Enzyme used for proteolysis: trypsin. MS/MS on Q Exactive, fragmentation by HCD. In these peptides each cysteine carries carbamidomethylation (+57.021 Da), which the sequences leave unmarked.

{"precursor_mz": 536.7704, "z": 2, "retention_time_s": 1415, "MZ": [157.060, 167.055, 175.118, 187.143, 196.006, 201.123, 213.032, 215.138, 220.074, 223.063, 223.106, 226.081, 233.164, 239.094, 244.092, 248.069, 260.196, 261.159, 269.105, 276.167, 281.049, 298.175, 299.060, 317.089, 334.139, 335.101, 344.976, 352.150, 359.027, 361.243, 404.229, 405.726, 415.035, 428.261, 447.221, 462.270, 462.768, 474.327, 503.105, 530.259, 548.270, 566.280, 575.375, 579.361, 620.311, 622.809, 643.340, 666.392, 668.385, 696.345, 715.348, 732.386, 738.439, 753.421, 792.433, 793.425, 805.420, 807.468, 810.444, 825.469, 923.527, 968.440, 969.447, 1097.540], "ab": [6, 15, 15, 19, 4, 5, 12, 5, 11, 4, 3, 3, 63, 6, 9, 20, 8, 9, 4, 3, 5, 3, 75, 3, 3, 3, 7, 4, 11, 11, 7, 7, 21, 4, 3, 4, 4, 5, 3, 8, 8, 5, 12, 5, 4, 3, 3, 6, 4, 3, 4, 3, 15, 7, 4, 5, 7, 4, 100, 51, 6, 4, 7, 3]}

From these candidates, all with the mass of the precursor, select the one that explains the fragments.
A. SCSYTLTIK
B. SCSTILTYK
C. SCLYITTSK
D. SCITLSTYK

A - SCSYTLTIK. Matched fragment ions of the b and y series: 8 for A, 4 for B, 2 for C and 2 for D.

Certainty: confident
Fragment ions: {"220.07": "a2", "248.07": "b2", "260.20": "y2", "317.09": "b3-18", "334.14": "internal SYT-18", "335.10": "b3", "352.15": "internal SYT", "361.24": "y3", "404.23": "y7-18^2", "474.33": "y4", "575.38": "y5", "738.44": "y6", "825.47": "y7"}